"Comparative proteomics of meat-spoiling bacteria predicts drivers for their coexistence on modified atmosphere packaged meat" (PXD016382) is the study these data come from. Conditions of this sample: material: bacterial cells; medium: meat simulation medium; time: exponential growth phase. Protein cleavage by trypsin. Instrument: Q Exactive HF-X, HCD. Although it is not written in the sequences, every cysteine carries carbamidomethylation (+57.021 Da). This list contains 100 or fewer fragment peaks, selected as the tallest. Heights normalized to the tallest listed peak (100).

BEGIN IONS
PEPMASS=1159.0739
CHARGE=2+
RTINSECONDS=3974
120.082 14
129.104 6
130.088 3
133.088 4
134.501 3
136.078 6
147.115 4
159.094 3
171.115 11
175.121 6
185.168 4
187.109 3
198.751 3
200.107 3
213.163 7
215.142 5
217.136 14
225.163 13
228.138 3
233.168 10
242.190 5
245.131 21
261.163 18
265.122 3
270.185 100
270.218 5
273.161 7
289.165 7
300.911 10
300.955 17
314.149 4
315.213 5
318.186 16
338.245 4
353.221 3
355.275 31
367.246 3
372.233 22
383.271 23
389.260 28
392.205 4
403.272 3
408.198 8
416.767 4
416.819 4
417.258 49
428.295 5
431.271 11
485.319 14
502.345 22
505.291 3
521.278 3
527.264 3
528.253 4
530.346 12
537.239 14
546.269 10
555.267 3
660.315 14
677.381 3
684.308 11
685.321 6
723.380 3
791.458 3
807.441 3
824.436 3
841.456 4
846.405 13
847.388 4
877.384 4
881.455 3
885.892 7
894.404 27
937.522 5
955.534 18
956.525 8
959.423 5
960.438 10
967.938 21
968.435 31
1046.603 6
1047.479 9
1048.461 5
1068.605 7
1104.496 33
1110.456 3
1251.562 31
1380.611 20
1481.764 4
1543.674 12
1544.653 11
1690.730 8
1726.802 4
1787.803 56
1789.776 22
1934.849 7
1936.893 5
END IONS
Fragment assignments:
mz,ion
175.121,y1+ +R
289.165,y2+ +N
546.269,y4+ +EQ
660.315,y5+ +N
846.405,y6+ +W
960.438,y7+ +N
1047.479,y8+ +S
1104.496,y9+ +G
1251.562,y10+ +F
1380.611,y11+ +E
1543.674,y12+ +Y
1690.730,y13+ +F
1787.803,y14+ +P
894.404,y14++
1934.849,y15+ +F
967.938,y15++
171.115,b2+ +LG
270.185,b3+ +V
383.271,b4+ +I
530.346,b5+ +F
937.522,b8+ +PFY
528.253,y4-H2O+
885.892,y14-NH3++
959.423,y15-NH3++
242.190,a3+
355.275,a4+
502.345,a5+
185.168,VI-CO internal
213.163,VI internal
217.136,FP-CO internal
233.168,IF-CO internal
245.131,FP internal
261.163,IF internal
392.205,FPF internal
408.198,PFY internal
505.291,IFPF internal
537.239,PFYE internal
555.267,FPFY internal
684.308,PFYEF internal
120.082,imm F
136.078,imm Y
159.094,imm W
968.435,y15++ isotope
Hits: {"LGVIFPFYEFGSNWNEQNR": 0.99}
Formula: C109H149N27O30 | Calculated monoisotopic mass: 2316.0964 Da | Error: +15.9 ppm | Bonds covered: 16 of 18 | Order not fixed by the main ion series: L1-G2, E16-Q17